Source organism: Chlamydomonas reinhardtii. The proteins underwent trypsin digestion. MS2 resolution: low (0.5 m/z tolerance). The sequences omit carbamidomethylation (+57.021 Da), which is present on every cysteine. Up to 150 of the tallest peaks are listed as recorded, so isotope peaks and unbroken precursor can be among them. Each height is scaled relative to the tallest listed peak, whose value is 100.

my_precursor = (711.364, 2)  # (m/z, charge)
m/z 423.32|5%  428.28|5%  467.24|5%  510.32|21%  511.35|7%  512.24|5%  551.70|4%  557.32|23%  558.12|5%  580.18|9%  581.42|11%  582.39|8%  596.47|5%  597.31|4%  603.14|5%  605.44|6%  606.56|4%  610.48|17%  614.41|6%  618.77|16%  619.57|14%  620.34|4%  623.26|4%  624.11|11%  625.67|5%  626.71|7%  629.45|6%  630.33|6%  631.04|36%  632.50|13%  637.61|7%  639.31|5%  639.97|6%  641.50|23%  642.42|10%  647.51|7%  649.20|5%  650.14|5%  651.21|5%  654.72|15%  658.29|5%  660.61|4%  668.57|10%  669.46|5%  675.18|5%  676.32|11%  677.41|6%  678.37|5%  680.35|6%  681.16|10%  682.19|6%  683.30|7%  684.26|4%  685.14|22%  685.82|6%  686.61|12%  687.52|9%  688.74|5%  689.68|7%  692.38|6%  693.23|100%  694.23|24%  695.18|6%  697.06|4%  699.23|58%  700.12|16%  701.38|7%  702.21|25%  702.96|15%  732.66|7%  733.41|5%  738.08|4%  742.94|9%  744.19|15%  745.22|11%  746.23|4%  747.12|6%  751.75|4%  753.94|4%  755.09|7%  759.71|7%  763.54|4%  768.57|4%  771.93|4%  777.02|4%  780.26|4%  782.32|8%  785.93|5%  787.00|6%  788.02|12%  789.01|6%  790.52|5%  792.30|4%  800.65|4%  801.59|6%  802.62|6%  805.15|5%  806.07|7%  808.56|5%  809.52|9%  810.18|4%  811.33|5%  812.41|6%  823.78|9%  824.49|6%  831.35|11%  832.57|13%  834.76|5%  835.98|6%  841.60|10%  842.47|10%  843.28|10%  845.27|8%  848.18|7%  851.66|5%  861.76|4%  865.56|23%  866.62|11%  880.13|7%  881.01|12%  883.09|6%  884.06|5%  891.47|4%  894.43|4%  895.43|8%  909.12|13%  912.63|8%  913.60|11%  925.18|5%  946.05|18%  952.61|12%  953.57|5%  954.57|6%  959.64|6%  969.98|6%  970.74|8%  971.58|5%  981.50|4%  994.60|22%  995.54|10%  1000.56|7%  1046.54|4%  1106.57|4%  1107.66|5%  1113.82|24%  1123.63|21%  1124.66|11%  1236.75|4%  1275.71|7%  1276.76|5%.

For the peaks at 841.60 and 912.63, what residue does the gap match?
The observed gap, 71.03, agrees with the residue mass of alanine (A), 71.04.

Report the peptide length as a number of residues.
Peptide length = 13 residues.

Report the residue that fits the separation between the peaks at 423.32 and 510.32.
Gap of 87.00 observed, consistent with residue mass 87.03 for serine (S).

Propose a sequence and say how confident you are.
ANIEEGNLASYIK
How sure: 99%
Not ruled out: none found

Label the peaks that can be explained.
- y3, 423.32
- y4, 510.32
- y5, 581.42
- y7, 808.56
- y8, 865.56
- y9, 994.60
- y10, 1123.63
- y11, 1236.75
- b4, 428.28
- b5, 557.32
- b6, 614.41
- b8, 841.60
- b9, 912.63
- b12, 1275.71
- y7-H2O, 790.52
- y10-NH3, 1106.57
- b9-NH3, 895.43
- b10-H2O, 981.50
- y4 M+1, 511.35
- y8 M+1, 866.62
- y9 M+1, 995.54
- y10 M+1, 1124.66
- b12 M+1, 1276.76